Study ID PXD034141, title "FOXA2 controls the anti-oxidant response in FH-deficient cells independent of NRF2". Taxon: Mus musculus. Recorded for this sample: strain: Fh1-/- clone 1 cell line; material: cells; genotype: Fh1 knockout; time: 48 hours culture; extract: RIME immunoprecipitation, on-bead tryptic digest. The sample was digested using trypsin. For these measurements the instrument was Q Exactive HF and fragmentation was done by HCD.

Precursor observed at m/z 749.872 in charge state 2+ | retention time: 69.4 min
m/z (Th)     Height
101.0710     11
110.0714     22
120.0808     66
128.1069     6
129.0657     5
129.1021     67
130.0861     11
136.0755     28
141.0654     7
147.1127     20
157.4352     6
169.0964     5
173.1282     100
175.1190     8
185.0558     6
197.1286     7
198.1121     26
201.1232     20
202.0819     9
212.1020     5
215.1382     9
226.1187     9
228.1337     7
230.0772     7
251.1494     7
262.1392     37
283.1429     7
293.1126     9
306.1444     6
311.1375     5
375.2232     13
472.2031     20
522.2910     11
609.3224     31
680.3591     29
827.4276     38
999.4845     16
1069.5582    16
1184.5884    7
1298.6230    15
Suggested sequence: SLNDK[Glutaryl]FASFIDK
Est. probability: 90%
Calculated monoisotopic mass: 1497.7351 Da
Cleavages seen: 10 of 11
Taxon: Mus musculus
Order not shown by the fragments: S1-L2
Peak labels: y1 (147.1127), y2 (262.1392), y3 (375.2232), y4 (522.2910), y5 (609.3224), y6 (680.3591), y7 (827.4276), y8 (1069.5582), y9 (1184.5884), y10 (1298.6230), b2 (201.1232), y1-H2O (129.1021), y1-NH3 (130.0861), a2 (173.1282), int ND-CO (202.0819), int LN (228.1337), int ND (230.0772), int FAS (306.1444), int NDK[Glutaryl] (472.2031), imm F (120.0808)